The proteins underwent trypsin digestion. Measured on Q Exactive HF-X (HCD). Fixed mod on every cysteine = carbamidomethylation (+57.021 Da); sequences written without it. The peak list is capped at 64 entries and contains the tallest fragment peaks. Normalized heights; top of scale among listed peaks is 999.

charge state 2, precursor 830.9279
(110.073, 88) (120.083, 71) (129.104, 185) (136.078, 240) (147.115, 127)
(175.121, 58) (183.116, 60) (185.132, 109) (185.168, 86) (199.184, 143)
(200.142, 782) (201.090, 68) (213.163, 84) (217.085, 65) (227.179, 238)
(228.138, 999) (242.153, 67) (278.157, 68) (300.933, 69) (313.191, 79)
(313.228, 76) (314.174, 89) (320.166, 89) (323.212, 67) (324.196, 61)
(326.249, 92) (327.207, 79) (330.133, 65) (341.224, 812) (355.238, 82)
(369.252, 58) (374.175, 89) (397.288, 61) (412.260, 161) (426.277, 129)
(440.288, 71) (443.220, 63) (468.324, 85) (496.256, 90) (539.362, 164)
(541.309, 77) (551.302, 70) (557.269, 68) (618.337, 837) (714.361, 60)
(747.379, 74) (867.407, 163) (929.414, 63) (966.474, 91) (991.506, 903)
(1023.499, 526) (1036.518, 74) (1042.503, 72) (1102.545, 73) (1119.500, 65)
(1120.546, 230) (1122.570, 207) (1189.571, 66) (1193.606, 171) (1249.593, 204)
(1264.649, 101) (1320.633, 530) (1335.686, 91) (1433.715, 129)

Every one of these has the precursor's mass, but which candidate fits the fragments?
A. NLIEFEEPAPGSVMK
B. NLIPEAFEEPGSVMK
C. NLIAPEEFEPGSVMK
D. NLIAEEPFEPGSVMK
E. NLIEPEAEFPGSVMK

NLIAEEPFEPGSVMK, labeled D. b and y ions that find a matching peak: 7 for A, 9 for B, 11 for C, 13 for D and 7 for E.

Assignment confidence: near certain
Peak annotations:
120.083 → Imm-F
129.104 → y1-H2O
147.115 → y1
185.132 → internal IA
200.142 → a2
201.090 → internal AE
228.138 → b2
278.157 → y2
313.228 → a3
314.174 → internal IAE
323.212 → b3-H2O
324.196 → b3-NH3
330.133 → internal AEE
341.224 → b3
374.175 → internal EPF
412.260 → b4
443.220 → internal IAEE
496.256 → y9^2
541.309 → b5
618.337 → y6
747.379 → y7
991.506 → y9
1102.545 → y10-H2O
1120.546 → y10
1122.570 → b10-H2O
1249.593 → y11
1320.633 → y12
1433.715 → y13
Looks chimeric with: LLVAAAVGVSNDTFQR, charge 2, m/z 830.97; its peaks: y1 175.121, b2 227.179, b3 326.249, b4 397.288, b5 468.324, b6 539.362, y4 551.302, y7 867.407, y8 966.474, y9 1023.499, y11 1193.606, y12 1264.649, y13 1335.686